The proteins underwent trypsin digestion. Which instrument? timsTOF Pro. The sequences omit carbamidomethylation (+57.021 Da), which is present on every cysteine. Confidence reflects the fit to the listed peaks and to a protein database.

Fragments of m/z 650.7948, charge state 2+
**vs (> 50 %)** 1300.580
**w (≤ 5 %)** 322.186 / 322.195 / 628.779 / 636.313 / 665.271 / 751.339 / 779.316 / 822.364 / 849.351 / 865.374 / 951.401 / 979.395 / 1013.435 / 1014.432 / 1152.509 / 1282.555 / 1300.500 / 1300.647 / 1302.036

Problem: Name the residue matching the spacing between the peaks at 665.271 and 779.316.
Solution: Gap 114.045: asparagine (N), residue mass 114.043.

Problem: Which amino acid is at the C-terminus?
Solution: Arginine (R).

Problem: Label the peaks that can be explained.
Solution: 322.186 y2 | 636.313 y5 | 751.339 y6 | 1013.435 y8 | 665.271 b5 | 779.316 b6 | 979.395 b8 | 1152.509 y9-NH3 | 951.401 a8 | 1300.580 precursor | 1014.432 y8+i

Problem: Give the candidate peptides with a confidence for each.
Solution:
1. MRFDDNAEFR (99%)

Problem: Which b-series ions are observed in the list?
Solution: b5, b6 and b8.

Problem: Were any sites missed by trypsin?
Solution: 1, after R2.

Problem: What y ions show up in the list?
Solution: y2, y5, y6 and y8.